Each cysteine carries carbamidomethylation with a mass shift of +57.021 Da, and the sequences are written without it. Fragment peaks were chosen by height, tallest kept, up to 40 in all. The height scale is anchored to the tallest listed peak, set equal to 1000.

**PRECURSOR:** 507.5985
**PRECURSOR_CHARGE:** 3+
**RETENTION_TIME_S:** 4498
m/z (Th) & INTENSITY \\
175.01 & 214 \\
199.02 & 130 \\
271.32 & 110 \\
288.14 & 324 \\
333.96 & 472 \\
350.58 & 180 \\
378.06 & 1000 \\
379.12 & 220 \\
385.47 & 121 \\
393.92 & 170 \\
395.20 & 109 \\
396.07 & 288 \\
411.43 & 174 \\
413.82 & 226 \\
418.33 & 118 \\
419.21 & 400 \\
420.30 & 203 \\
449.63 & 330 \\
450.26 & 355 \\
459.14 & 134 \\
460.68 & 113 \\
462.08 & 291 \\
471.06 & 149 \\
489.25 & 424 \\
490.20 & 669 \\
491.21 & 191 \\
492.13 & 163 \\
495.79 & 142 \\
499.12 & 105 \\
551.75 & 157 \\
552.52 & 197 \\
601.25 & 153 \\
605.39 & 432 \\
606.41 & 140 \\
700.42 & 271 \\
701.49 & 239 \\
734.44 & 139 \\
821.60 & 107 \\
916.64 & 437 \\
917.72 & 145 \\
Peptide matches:
1) QMDIIVSEVSMIR (confidence 99%)
Mods: none
Chemical formula: C64H113N17O21S2
Calculated mass: 1519.7738 Da
Precursor error: -0.1 ppm
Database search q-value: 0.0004
Protein match: DNA-directed RNA polymerase II subunit RPB2 (POLR2B, P30876)
Residues: 593-605
Taxon: Homo sapiens
Precursor neutral mass: 1519.774 Da
Residues whose order the peaks leave open: Q1-I5, V9-S10
Identified fragments:
| m/z | ion |
|---|---|
| 175.01 | y1+ |
| 288.14 | y2+ |
| 350.58 | b6++ |
| 385.47 | b7-H2O++ |
| 411.43 | y7++ |
| 419.21 | y3+ |
| 449.63 | b8-H2O++ |
| 459.14 | b8++ |
| 460.68 | y8++ |
| 551.75 | b10++ |
| 601.25 | b5+ |
| 605.39 | y5+ |
| 606.41 | y5+ 13C |
| 700.42 | b6+ |
| 734.44 | y6+ |
| 821.60 | y7+ |
| 916.64 | b8+ |
| 917.72 | b8+ 13C |

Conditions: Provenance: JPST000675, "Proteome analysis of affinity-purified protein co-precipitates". Material from Homo sapiens was analysed. Proteins co-purifying with affinity-purified constructs from nucleosome/chromatin fractions of HEK293T cells were identified by mass spectrometry. Conditions of this sample: strain: HEK293T; material: nucleosome/chromatin fraction; extract: affinity purification. The digestion used trypsin. The fragment scans are low resolution (about ±0.5 m/z).